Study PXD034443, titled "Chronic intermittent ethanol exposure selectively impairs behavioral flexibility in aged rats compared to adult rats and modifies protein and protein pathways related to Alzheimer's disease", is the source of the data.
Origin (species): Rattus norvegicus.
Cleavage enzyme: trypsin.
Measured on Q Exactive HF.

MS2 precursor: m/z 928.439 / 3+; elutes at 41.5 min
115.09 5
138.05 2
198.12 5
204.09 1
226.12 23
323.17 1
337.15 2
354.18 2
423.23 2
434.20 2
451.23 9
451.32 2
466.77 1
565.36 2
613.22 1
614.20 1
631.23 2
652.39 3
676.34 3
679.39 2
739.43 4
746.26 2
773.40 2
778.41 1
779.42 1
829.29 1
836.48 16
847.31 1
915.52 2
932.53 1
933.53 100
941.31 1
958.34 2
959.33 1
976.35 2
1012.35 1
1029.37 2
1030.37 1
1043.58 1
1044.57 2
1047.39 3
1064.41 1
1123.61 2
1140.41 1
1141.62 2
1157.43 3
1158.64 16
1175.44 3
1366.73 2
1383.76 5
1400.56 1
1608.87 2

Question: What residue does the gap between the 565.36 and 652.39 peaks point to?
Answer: The match is serine (S): gap 87.03, residue mass 87.03.

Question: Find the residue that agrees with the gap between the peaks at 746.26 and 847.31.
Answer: Gap of 101.05 observed, consistent with residue mass 101.05 for threonine (T).

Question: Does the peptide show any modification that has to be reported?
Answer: Yes. Present: a TMTpro tag on K24.

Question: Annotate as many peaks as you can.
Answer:
y1 +K(tmtpro)	451.32
y2 +N	565.36
y3 +S	652.39
y4 +S	739.43
y5 +P	836.48
y6 +P	933.53
y8 +PQ	1158.64
y10 +PQ	1383.76
y12 +PQ	1608.87
b7	631.23
b8 +D	746.26
b9 +T	847.31
b10 +E	976.35
b11 +A	1047.39
b12 +Q	1175.44
b14 +PQ	1400.56
y6-H2O	915.52
y7-H2O	1043.58
y7-NH3	1044.57
y8-NH3	1141.62
y10-NH3	1366.73
b7-H2O	613.22
b7-NH3	614.20
b9-H2O	829.29
b10-H2O	958.34
b10-NH3	959.33
b11-H2O	1029.37
b11-NH3	1030.37
b12-H2O	1157.43
QP-CO internal	198.12
QP internal	226.12
PQP internal	323.17
QPQ internal	354.18
QPQP internal	451.23
PQPQPQ internal	676.34

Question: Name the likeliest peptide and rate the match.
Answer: DGGGENTDTEAQPQPQPQPPSSNK(tmtpro)
Probability: 99%
Not ruled out: n/a

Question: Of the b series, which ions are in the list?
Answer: b7, b8, b9, b10, b11, b12 and b14.

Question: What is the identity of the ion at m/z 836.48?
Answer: The ion at m/z 836.48 is y5, corresponding to the last 5 residues (PSSNK), charge 1+.

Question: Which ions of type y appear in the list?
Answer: y1, y2, y3, y4, y5, y6, y8, y10 and y12.